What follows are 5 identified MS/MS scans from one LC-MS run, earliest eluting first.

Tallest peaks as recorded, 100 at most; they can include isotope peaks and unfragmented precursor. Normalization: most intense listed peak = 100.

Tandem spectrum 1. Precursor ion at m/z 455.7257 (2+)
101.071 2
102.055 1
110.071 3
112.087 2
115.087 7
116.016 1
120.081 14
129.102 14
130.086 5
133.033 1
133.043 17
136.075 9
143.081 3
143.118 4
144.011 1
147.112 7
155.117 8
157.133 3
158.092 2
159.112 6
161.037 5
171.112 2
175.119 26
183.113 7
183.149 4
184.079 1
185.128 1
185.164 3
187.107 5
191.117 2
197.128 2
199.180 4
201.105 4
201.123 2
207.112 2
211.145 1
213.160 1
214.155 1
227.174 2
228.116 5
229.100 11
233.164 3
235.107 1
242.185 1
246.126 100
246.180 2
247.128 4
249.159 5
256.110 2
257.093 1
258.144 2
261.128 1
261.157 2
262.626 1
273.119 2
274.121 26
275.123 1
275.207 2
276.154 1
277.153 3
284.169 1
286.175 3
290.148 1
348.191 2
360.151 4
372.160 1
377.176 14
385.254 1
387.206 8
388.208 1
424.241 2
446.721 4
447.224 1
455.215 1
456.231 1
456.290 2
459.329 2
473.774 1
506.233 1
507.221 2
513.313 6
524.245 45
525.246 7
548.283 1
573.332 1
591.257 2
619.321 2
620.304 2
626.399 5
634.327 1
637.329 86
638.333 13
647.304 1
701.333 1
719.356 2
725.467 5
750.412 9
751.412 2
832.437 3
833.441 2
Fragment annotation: 246.126 (a2), 637.329 (y5), 524.245 (y4), 175.119 (y1), 274.121 (b2), 133.043 (a1), 120.081 (imm(F)), 377.176 (y3), 638.333 (y5 13C), 750.412 (y6), 387.206 (b3), 525.246 (y4 13C), 247.128 (a2 13C), 360.151 (y3-NH3), 199.180 (int(LL-CO)), 446.721 (precursor-H2O(2+)), 233.164 (int(LF-CO)), 273.119 (y2-NH3), 256.110 (b2-H2O), 158.092 (y1-NH3), 507.221 (y4-NH3), 751.412 (y6 13C), 261.157 (int(LF)), 227.174 (int(LL)), 112.087 (imm(R-NH3)), 619.321 (y5-H2O), 620.304 (y5-NH3), 207.112 (int(FS-CO)), 348.191 (int(LFS)), 388.208 (b3 13C), 275.123 (b2 13C), 447.224 (precursor-H2O(2+) 13C), 506.233 (y4-H2O), 235.107 (int(FS)), 290.148 (y2), 262.626 (y4(2+))
Ranking:
- C[+57.0215]LLFSDR (99%)
Elemental formula: C39H63N11O12S; Mass error: -1.1 ppm; Species: Marchantia polymorpha

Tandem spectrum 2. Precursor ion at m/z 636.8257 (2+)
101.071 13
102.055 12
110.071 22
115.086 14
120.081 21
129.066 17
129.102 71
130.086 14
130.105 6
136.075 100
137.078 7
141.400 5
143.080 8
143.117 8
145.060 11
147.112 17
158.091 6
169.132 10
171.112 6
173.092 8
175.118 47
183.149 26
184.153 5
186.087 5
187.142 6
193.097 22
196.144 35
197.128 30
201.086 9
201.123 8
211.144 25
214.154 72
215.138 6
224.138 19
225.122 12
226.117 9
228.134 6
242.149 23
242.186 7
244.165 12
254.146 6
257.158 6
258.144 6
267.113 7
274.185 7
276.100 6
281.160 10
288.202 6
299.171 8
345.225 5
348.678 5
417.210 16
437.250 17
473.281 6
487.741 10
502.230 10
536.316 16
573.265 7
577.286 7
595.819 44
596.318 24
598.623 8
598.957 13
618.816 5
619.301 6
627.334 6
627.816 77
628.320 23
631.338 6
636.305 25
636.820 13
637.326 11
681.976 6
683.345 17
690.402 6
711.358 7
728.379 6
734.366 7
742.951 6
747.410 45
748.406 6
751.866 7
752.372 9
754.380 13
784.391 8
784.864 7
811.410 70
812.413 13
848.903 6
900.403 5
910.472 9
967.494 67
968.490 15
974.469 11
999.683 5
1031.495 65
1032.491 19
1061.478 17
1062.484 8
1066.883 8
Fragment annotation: 136.075 (imm(Y)), 627.816 (precursor-H2O(2+)), 214.154 (a2), 811.410 (y7), 967.494 (y9-CH4SO), 1031.495 (y9), 175.118 (y1), 747.410 (y7-CH4SO), 242.149 (b2), 628.320 (precursor-H2O(2+) 13C), 1032.491 (y9 13C), 224.138 (b2-H2O), 683.345 (y5), 129.066 (int(GA)), 437.250 (y3), 536.316 (y4), 968.490 (y9-CH4SO 13C), 812.413 (y7 13C), 754.380 (y6), 101.071 (a1), 636.820 (precursor(2+)), 225.122 (b2-NH3), 637.326 (precursor(2+) 13C), 974.469 (y8), 502.230 (b5-NH3), 281.160 (b3-H2O), 487.741 (y8(2+)), 910.472 (y8-CH4SO), 143.117 (int(IG-CO)), 299.171 (b3), 274.185 (y2), 573.265 (b6-NH3), 137.078 (imm(Y) 13C), 257.158 (y2-NH3), 276.100 (int(GAM[+15.9949])), 158.091 (y1-NH3), 748.406 (y7-CH4SO 13C), 171.112 (int(IG))
Ranking:
- QIGYGAM[+15.9949]VYVR (99%)
Elemental formula: C57H89N15O16S; Mass error: +2.8 ppm

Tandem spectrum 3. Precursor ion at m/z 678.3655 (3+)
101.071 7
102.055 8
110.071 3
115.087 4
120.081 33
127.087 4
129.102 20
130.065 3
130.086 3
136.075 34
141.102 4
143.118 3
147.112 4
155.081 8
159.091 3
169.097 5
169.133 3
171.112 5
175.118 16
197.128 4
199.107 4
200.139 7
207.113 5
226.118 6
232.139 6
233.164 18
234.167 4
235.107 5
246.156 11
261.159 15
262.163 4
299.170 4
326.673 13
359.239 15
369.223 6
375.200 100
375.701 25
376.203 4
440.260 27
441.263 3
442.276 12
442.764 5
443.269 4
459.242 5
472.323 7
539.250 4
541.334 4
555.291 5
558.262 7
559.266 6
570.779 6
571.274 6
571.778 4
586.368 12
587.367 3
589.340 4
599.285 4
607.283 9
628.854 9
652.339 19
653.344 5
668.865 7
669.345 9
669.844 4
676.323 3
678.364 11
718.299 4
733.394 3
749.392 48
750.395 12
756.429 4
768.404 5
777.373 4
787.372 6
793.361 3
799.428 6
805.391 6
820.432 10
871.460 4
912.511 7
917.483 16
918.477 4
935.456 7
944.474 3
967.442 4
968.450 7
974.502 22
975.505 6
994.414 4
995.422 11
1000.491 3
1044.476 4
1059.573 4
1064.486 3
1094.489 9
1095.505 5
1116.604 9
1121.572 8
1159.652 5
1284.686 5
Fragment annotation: 375.200 (y7(2+)), 749.392 (y7), 120.081 (imm(F)), 440.260 (y4), 375.701 (y7(2+) 13C), 974.502 (y10), 652.339 (y6), 233.164 (int(IF-CO)), 175.118 (y1), 917.483 (y9), 261.159 (int(IF)), 326.673 (y6(2+)), 750.395 (y7 13C), 678.364 (precursor(3+)), 820.432 (y8), 1116.604 (b11), 155.081 (int(GP)), 102.055 (imm(E)), 1121.572 (y11), 912.511 (b9), 200.139 (b2), 226.118 (int(GPA)), 369.223 (y3), 799.428 (b8), 975.505 (y10 13C), 653.344 (y6 13C), 555.291 (y5), 169.097 (int(PA)), 459.242 (y9(2+)), 1284.686 (b13), 262.163 (int(IF) 13C), 141.102 (int(PA-CO)), 376.203 (y7(2+) 13C2), 234.167 (int(IF-CO) 13C), 541.334 (b5), 127.087 (int(GP-CO)), 1059.573 (b10), 441.263 (y4 13C)
Ranking:
- AKELVGSNIFGPAPPDAPPR (99%)
Elemental formula: C92H145N25O27; Mass error: +0.2 ppm

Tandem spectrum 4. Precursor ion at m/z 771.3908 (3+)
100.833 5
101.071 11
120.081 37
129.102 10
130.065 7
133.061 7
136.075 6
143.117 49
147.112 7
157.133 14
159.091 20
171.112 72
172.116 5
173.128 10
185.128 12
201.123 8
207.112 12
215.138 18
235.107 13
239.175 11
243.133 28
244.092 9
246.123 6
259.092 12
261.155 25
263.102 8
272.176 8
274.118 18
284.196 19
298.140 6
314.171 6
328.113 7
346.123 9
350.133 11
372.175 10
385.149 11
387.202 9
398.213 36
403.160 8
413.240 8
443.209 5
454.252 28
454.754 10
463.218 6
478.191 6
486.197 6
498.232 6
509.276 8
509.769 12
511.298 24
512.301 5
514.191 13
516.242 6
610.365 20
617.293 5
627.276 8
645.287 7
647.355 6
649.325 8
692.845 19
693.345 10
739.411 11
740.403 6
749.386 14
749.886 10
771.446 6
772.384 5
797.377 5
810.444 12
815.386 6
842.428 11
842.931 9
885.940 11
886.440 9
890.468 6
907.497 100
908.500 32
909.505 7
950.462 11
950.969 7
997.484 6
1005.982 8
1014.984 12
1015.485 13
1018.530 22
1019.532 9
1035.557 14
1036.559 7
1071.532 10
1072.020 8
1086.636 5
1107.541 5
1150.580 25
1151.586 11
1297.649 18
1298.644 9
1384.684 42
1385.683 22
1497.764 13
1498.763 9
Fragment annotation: 907.497 (y8), 171.112 (b2), 143.117 (a2), 1384.684 (y12), 120.081 (imm(F)), 398.213 (y3), 908.500 (y8 13C), 243.133 (int(IE)), 454.252 (y8(2+)), 1150.580 (y10), 261.155 (y2), 511.298 (y4), 1385.683 (y12 13C), 1018.530 (y9-NH3), 610.365 (y5), 159.091 (imm(W)), 284.196 (b3), 692.845 (y12(2+)), 215.138 (int(IE-CO)), 274.118 (int(SW)), 1297.649 (y11), 749.386 (y13(2+)), 1035.557 (y9), 157.133 (int(AI-CO)), 1015.485 (y17(2+) 13C), 235.107 (int(SF)), 1497.764 (y13), 207.112 (int(SF-CO)), 185.128 (int(AI)), 259.092 (int(EE)), 1014.984 (y17(2+)), 509.769 (y9-NH3(2+)), 810.444 (y7), 1151.586 (y10 13C), 842.428 (y14(2+)), 950.462 (y16(2+)), 885.940 (y15(2+)), 101.071 (imm(Q)), 385.149 (int(ESW-H2O)), 350.133 (int(SFD)), 739.411 (y6), 749.886 (y13(2+) 13C), 693.345 (y12(2+) 13C), 129.102 (y1-H2O), 173.128 (int(LS-CO)), 454.754 (y8(2+) 13C), 372.175 (int(IEE)), 1071.532 (y18(2+)), 1298.644 (y11 13C), 1019.532 (y9-NH3 13C), 346.123 (int(EES)), 244.092 (int(DQ)), 842.931 (y14(2+) 13C), 387.202 (int(SWL)), 886.440 (y15(2+) 13C), 1498.763 (y13 13C), 413.240 (b4), 263.102 (int(FD)), 201.123 (int(LS)), 1005.982 (y17-H2O(2+)), 649.325 (y11(2+)), 403.160 (int(ESW)), 509.276 (y9-H2O(2+)), 147.112 (y1), 950.969 (y16(2+) 13C), 328.113 (int(EES-H2O)), 909.505 (y8 13C2), 1036.559 (y9 13C), 890.468 (y8-NH3), 516.242 (int(ESWL)), 246.123 (int(SW-CO)), 314.171 (int(AIE)), 815.386 (b7), 463.218 (int(LSFD)), 478.191 (int(SFDQ)), 298.140 (int(PAE)), 443.209 (int(AIEE)), 512.301 (y4 13C), 172.116 (b2 13C), 797.377 (b7-H2O)
Ranking:
- VAIEESWLSFDQPAEVLHNK (99%)
Elemental formula: C105H158N26O33; Mass error: +0.9 ppm

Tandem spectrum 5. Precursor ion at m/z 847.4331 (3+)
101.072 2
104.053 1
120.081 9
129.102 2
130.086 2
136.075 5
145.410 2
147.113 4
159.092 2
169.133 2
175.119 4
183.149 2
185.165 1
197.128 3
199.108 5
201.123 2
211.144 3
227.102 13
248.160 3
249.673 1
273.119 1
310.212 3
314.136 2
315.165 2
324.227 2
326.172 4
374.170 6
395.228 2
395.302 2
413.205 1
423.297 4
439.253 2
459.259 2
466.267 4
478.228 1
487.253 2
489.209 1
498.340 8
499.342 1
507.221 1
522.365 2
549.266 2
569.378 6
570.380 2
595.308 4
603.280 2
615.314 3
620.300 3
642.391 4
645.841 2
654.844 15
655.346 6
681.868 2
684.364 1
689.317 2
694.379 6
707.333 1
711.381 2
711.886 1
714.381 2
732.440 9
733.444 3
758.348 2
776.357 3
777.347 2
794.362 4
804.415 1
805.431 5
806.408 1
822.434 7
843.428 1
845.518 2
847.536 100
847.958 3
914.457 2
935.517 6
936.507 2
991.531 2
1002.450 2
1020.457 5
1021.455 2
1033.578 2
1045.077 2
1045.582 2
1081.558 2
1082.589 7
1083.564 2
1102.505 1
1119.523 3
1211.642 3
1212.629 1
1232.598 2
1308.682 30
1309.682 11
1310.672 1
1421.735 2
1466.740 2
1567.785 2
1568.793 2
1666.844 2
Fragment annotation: 1308.682 (y11), 654.844 (y11(2+)), 227.102 (int(PE)), 1309.682 (y11 13C), 120.081 (imm(F)), 1082.589 (y9), 822.434 (y7), 655.346 (y11(2+) 13C), 694.379 (y6), 374.170 (int(PEF)), 935.517 (y8), 1020.457 (b10), 136.075 (imm(Y)), 199.108 (int(PE-CO)), 326.172 (int(PEV)), 595.308 (y5), 466.267 (y4), 147.113 (y1), 794.362 (b8), 248.160 (y2), 776.357 (b8-H2O), 211.144 (int(LP)), 310.212 (int(VLP)), 615.314 (int(PEFLQ)), 1119.523 (b11), 620.300 (b6), 395.228 (y3), 439.253 (int(PEVL)), 487.253 (int(LPEF)), 129.102 (y1-H2O), 315.165 (b3), 101.072 (imm(Q)), 459.259 (y8-H2O(2+)), 714.381 (int(PEFLQV)), 130.086 (y1-NH3), 201.123 (b2), 711.381 (y12(2+)), 777.347 (b8-NH3), 314.136 (int(SPE)), 549.266 (b5), 183.149 (int(LP-CO)), 603.280 (b6-NH3), 645.841 (y11-H2O(2+)), 1021.455 (b10 13C), 1002.450 (b10-H2O), 711.886 (y12(2+) 13C), 413.205 (int(SPEV)), 1102.505 (b11-NH3), 707.333 (b7), 478.228 (b4)
Ranking:
- LSNYAASSPEVLPEFLQVEAFTK (99%)
Elemental formula: C117H178N26O37; Mass error: -2.8 ppm

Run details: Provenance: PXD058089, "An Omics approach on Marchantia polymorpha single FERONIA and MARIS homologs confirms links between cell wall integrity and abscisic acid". organism=Marchantia polymorpha. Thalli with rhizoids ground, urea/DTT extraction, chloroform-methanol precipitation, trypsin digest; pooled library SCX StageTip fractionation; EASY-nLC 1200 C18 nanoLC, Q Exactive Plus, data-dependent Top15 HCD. The protease used was trypsin. Precursors were fragmented using HCD; instrument: Q Exactive Plus.